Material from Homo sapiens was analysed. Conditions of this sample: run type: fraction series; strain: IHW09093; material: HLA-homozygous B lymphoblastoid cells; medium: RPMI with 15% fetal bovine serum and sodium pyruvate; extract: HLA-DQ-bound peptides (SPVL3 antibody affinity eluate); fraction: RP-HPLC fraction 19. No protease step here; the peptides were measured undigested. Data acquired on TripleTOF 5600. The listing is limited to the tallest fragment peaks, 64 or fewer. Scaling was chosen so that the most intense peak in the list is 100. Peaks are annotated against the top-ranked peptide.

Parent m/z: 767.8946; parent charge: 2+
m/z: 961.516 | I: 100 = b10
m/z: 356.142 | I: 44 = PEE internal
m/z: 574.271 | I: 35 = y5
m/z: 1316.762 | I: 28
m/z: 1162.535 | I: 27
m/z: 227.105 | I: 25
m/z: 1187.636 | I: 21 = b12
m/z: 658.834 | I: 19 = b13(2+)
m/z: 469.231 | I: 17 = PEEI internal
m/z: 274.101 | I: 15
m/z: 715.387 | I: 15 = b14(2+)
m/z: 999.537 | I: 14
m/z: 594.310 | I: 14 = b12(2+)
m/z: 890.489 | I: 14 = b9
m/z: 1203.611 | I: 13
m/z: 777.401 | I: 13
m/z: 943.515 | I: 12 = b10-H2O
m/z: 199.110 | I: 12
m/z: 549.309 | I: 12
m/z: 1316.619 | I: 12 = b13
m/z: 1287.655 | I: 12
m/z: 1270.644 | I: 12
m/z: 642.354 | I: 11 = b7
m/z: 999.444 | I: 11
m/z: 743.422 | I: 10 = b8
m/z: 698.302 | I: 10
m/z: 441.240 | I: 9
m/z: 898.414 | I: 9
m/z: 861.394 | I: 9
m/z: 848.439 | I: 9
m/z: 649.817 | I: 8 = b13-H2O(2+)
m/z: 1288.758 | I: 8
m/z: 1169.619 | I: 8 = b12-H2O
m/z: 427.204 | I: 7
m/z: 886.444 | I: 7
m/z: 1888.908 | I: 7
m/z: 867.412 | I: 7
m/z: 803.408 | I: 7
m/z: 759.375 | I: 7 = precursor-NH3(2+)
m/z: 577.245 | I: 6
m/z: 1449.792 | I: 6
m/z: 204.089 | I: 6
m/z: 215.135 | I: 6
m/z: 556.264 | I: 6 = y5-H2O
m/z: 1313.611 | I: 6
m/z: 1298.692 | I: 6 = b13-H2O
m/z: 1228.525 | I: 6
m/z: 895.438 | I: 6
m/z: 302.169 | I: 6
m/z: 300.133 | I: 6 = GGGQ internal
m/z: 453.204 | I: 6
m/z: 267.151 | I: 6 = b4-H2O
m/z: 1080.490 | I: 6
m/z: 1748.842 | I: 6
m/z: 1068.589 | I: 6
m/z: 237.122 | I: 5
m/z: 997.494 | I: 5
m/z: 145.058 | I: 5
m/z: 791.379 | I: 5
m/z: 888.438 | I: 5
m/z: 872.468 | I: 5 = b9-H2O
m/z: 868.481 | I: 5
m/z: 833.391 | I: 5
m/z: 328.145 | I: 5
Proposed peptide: IGGGQTKTFAPEEIS (confidence 0.99)
Theoretical neutral mass: 1533.7675 Da
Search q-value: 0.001
Species: Homo sapiens
Measured neutral mass: 1533.775 Da
Residues the ladder does not order: I1-K7, P11-E12